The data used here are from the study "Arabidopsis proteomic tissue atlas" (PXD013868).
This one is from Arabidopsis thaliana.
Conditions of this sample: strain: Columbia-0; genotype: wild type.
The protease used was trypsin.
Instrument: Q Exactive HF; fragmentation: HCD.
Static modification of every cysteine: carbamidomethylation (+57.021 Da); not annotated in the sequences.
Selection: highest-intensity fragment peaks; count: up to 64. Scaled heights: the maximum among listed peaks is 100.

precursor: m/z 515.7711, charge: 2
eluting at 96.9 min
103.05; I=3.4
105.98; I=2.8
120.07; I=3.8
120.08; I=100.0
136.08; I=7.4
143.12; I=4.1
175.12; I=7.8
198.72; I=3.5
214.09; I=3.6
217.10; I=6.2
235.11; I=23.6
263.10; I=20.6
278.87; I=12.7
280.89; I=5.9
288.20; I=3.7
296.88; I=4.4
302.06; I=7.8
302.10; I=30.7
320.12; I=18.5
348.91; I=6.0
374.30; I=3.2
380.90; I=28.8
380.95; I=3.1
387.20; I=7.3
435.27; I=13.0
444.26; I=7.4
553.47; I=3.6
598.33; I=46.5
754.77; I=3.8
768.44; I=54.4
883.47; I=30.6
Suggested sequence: FN(+0.98)GLYFLR
Chance of being right: 99%
PTMs: deamidation on N2; Calculated mass: 1029.5284 Da; Error: -0.7 ppm; Intensity explained: 68%; Bond coverage: 7 of 7; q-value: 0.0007
Peaks accounted for:
103.05; I=3.4 [none]
105.98; I=2.8 [none]
120.07; I=3.8 [none]
120.08; I=100.0 [F immonium]
136.08; I=7.4 [Y immonium]
143.12; I=4.1 [none]
175.12; I=7.8 [y1]
198.72; I=3.5 [none]
214.09; I=3.6 [none]
217.10; I=6.2 [none]
235.11; I=23.6 [a2]
263.10; I=20.6 [b2]
278.87; I=12.7 [none]
280.89; I=5.9 [none]
288.20; I=3.7 [y2]
296.88; I=4.4 [none]
302.06; I=7.8 [none]
302.10; I=30.7 [none]
320.12; I=18.5 [b3]
348.91; I=6.0 [none]
374.30; I=3.2 [none]
380.90; I=28.8 [none]
380.95; I=3.1 [none]
387.20; I=7.3 [none]
435.27; I=13.0 [y3]
444.26; I=7.4 [none]
553.47; I=3.6 [none]
598.33; I=46.5 [y4]
754.77; I=3.8 [none]
768.44; I=54.4 [y6]
883.47; I=30.6 [y7]